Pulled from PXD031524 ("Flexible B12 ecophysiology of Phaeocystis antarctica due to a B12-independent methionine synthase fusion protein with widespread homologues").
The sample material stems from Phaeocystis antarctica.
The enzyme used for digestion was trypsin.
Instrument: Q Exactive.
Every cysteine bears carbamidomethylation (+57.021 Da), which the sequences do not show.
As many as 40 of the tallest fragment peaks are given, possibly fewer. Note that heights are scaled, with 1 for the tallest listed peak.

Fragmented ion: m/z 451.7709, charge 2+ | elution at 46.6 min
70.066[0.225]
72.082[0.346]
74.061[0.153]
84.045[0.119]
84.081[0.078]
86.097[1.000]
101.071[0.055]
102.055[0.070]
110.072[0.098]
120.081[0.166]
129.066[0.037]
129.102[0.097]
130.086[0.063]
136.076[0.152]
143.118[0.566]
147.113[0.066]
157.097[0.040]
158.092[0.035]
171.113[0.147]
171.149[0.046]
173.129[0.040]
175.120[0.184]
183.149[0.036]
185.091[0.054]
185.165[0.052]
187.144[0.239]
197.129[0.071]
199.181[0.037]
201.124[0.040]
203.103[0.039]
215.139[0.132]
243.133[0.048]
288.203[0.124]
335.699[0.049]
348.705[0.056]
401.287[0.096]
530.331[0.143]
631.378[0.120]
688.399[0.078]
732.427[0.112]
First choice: TLELAISR - 0.50 / TLGSGNIIK - 0.20
The fragments do not clearly separate these candidates.
Marked peaks (first sequence): a(1) = 74.061, imm E-H2O = 84.045, imm L/I = 86.097, imm E = 102.055, y(1)-NH3 = 158.092, y(1) = 175.120, a(2) = 187.144, b(2)-H2O = 197.129, b(2) = 215.139, y(6)-H2O^2 = 335.699, y(6) = 688.399